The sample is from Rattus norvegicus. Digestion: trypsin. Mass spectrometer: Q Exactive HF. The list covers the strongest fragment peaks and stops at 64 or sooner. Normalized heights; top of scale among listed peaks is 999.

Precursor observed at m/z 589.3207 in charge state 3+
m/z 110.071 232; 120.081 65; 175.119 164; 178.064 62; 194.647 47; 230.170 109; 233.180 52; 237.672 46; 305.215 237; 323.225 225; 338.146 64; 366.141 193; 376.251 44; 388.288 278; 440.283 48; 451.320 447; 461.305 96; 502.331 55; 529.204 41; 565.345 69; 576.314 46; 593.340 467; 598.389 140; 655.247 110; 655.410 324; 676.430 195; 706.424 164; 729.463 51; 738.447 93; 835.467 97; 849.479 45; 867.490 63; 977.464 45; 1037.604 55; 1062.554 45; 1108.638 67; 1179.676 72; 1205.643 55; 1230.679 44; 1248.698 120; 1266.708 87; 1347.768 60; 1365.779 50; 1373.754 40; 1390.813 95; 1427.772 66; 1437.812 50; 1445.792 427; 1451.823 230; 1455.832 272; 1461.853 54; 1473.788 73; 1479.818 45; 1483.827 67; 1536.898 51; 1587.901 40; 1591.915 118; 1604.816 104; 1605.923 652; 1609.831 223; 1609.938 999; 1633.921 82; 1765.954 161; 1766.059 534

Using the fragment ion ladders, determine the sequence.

The 3+ precursor ion, m/z 589.3207, has neutral mass 1764.940 Da.

Stepping through the y ions from the C-terminus, beginning from water plus a proton (19.018):
y1 451.320: +432.302 = K(+304.21)
y2 598.389: +147.069 = F
y3 655.410: +57.021 = G
y? 1605.923: +950.513 = a stretch of undetermined residues
From the last y ion to the whole peptide (MH+): 160.02 = C(+57.02)

Here is the b series, read from the N-terminus and starting from a proton (1.007):
b2 593.340: +592.333 = a gap, perhaps C(+57.02) + K(+304.21)
b3 706.424: +113.084 = L/I
b4 835.467: +129.043 = E

From b 593.340, y 1605.923 and the neutral mass: 432.31 = K(+304.21)
From b 835.467, y 655.410 and the neutral mass: 276.08 = a gap, perhaps E + M(+15.99)

What the steps support is C[+57.0215]K[+304.2071]LE(276.08 Da)GFK[+304.2071]; they leave the rest open. Read L as L or I.

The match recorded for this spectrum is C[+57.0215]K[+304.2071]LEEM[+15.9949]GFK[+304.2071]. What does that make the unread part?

276.08: EM[+15.9949], 276.078 by calculation
The peptide's calculated mass is 1764.940 Da.

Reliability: secure
Labelled peaks: 120.081 [imm F], 305.215 [tag ion], 451.320 [y1], 565.345 [a2], 576.314 [b2-NH3], 593.340 [b2], 598.389 [y2], 655.410 [y3], 706.424 [b3], 738.447 [y4-CH4SO], 835.467 [b4], 867.490 [y5-CH4SO], 1587.901 [y8-H2O], 1605.923 [y8], 1765.954 [parent]